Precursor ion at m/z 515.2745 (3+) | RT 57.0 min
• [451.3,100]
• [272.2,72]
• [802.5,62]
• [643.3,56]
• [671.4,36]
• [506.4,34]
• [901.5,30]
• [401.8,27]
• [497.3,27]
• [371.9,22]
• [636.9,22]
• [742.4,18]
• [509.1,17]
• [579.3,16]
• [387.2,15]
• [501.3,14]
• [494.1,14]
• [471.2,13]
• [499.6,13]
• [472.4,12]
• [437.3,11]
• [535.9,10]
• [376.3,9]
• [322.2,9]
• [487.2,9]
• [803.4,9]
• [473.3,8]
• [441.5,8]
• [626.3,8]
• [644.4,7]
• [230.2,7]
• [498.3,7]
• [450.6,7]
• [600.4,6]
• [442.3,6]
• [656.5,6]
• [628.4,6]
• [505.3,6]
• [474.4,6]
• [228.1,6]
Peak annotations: 272.2 y2; 387.2 y3; 643.3 y5; 322.2 y5²⁺; 742.4 y6; 371.9 y6²⁺; 437.3 y7²⁺; 471.2 b2; 600.4 b3; 671.4 b4; 802.5 b5; 401.8 b5²⁺; 901.5 b6; 451.3 b6²⁺; 579.3 b8²⁺; 636.9 b9²⁺; 497.3 y4-H2O; 626.3 y5-NH3; 442.3 b6-H2O²⁺; 506.4 b7-H2O²⁺; 644.4 y5 iso1; 803.4 b5 iso1
Shortlist:
- [TMT6plex]-QLEAMVQQDPR - near certain, 99%
Modified residues: a TMT 6/10/11-plex tag on the N-terminus | Monoisotopic mass: 1542.8027 Da | Precursor mass error: -0.7 ppm | Share of listed intensity explained: 79% | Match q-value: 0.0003 | From protein: Trafficking protein particle complex subunit 12 (TRAPPC12, Q8WVT3) | Species: Homo sapiens | Order not fixed by the main ion series: Q1-L2, P10-R11

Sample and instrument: Organism of origin: Homo sapiens. Sample details: fraction: 18. The protein sample was treated with trypsin for digestion. Mass spectrometer: Orbitrap Fusion Lumos. Fragmentation method: CID. The fragment scans are low resolution (about ±0.5 m/z).